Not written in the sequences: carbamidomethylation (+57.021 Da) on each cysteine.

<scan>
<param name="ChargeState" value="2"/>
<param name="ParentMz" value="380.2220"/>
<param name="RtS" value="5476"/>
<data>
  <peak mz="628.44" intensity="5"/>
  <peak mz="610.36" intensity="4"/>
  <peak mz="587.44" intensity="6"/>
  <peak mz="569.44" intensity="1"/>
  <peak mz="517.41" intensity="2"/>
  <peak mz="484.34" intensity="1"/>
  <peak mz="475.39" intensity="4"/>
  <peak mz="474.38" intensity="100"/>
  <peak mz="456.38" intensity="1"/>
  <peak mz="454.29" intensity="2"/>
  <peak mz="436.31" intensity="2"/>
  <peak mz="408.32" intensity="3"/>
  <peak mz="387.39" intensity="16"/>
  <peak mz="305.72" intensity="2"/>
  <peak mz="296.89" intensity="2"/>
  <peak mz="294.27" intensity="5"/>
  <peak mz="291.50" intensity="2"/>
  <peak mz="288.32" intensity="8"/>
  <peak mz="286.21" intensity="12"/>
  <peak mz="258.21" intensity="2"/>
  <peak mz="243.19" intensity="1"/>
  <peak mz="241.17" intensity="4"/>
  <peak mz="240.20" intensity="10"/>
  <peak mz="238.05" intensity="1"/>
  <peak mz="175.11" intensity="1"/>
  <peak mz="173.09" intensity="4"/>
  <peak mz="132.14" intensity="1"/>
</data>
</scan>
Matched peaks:
132.14,y1 +I
288.32,y2 +R
387.39,y3 +V
474.38,y4 +S
587.44,y5 +L
294.27,y5++
173.09,b2 +DG
286.21,b3 +L
628.44,b6 +SVR
456.38,y4-H2O
569.44,y5-H2O
454.29,b5-H2O
610.36,b6-H2O
258.21,a3
475.39,y4 isotope
Leading candidate: DGLSVRI
Match confidence: 99%
PTMs: none | Theoretical neutral mass: 758.4287 Da | Precursor mass error: +1.0 ppm | Share of listed intensity explained: 84% | Cleavages seen: 5 of 6 | Observed mass: 758.429 Da | Residues the ladder does not order: D1-G2

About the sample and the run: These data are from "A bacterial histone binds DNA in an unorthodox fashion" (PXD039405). Conditions of this sample: organism: Bdellovibrio bacteriovorus; material: cells; extract: sucrose gradient top fraction (soluble cytosolic proteins); method: LTQ Orbitrap Velos, CID, 120 min stepped gradient. The digest was prepared with trypsin. Note that fragmentation was by CID. Fragments were measured at unit resolution, so match them within 0.5 m/z.